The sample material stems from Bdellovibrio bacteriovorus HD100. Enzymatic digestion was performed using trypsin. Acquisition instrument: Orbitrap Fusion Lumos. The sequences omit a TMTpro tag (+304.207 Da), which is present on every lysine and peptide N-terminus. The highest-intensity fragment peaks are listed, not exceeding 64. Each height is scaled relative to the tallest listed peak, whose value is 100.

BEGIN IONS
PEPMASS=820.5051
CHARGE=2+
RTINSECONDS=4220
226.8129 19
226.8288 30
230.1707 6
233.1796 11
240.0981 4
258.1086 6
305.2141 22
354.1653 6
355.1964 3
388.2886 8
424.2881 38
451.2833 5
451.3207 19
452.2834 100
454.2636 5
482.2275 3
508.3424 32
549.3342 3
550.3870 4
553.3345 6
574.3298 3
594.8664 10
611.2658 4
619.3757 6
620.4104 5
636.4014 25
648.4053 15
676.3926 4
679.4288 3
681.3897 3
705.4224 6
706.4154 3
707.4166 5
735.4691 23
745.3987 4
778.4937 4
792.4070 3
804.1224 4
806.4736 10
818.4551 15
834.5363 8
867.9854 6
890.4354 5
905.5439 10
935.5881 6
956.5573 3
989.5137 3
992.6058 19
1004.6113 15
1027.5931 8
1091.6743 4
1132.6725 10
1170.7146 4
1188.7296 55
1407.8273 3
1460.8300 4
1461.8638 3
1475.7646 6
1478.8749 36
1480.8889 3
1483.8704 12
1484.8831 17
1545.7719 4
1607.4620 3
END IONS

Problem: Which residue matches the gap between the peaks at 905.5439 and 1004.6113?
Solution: The residue mass of valine (V) is 99.0684, which matches the gap of 99.0674.

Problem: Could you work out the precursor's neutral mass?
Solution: 1638.996 Da; that is (m/z − 1.00728) times 2.

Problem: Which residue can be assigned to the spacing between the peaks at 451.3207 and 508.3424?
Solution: The step is 57.0217; glycine (G) has residue mass 57.0215 and matches it.

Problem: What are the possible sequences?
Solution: FPVGTVVQGK
P(correct): 99%

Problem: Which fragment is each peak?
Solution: [(305.2141, "intact tag"), (355.1964, "internal PVGT"), (424.2881, "a1"), (451.3207, "y1"), (452.2834, "b1"), (454.2636, "internal PVGTV"), (508.3424, "y2"), (549.3342, "b2"), (553.3345, "internal PVGTVV"), (594.8664, "y9²⁺"), (619.3757, "y3-NH3"), (620.4104, "a3"), (636.4014, "y3"), (648.4053, "b3"), (705.4224, "b4"), (735.4691, "y4"), (806.4736, "b5"), (834.5363, "y5"), (905.5439, "b6"), (935.5881, "y6"), (992.6058, "y7"), (1004.6113, "b7"), (1091.6743, "y8"), (1132.6725, "b8"), (1170.7146, "y9-H2O"), (1188.7296, "y9")]